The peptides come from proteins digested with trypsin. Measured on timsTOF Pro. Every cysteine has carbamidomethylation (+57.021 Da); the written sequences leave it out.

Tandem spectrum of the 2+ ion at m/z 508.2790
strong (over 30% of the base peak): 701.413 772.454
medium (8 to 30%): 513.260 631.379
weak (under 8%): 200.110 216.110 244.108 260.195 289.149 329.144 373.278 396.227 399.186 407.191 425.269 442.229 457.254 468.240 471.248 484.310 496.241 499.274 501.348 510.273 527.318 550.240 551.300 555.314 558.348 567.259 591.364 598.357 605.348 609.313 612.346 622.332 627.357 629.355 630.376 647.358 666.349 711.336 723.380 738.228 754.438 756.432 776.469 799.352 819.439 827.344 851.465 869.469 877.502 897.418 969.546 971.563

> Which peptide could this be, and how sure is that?
1. GWAAEQLLK - 99%

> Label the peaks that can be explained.
m/z 216.110: a2
m/z 244.108: b2
m/z 260.195: y2
m/z 329.144: internal AEQ
m/z 373.278: y3
m/z 442.229: internal AEQL
m/z 471.248: y8-NH3++
m/z 484.310: y4-NH3
m/z 499.274: precursor-H2O++
m/z 630.376: y5
m/z 701.413: y6
m/z 754.438: y7-H2O
m/z 772.454: y7

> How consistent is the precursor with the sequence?
The theoretical value, m/z 508.2822, yields a relative error of -6.3 ppm.

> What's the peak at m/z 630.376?
The peak at m/z 630.376 comes from y5, that is, the last 5 residues (EQLLK), charge 1+.